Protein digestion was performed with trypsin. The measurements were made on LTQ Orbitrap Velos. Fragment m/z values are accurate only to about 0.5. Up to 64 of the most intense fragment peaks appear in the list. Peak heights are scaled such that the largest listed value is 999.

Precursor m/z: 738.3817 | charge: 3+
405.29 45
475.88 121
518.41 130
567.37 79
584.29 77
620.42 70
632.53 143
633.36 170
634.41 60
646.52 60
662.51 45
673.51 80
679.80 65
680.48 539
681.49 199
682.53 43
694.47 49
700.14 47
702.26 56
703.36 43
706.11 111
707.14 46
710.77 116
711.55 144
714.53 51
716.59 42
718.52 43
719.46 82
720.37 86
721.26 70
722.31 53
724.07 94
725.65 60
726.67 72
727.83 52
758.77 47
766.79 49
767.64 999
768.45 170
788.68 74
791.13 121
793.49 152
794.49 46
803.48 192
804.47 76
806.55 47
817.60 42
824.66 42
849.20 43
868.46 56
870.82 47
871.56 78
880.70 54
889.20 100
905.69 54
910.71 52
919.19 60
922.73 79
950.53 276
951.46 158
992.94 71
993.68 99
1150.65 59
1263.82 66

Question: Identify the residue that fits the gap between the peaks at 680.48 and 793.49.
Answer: The observed gap, 113.01, agrees with the residue mass of leucine or isoleucine (L/I), 113.08.

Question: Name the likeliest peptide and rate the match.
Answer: DIPQLILENNIFGLDIDDR
Posterior probability: 99%
Runners-up: -

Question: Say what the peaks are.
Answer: y(3) at 405.29; y(4) at 518.41; y(5) at 633.36; y(7) at 803.48; y(8) at 950.53; y(8)++ at 475.88; y(11)++ at 646.52; y(12)++ at 710.77; y(13)++ at 767.64; y(15)++ at 880.70; b(5) at 567.37; b(6) at 680.48; b(7) at 793.49; b(8) at 922.73; b(10) at 1150.65; b(11) at 1263.82; b(11)++ at 632.53; b(12)++ at 706.11; b(14)++ at 791.13; b(6)-H2O at 662.51; y(5) 13C at 634.41; b(6) 13C at 681.49; b(7) 13C at 794.49; y(7) 13C at 804.47; y(8) 13C at 951.46

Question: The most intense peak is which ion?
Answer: m/z 767.64 is y(13)++: the last 13 residues (LENNIFGLDIDDR), charge 2+.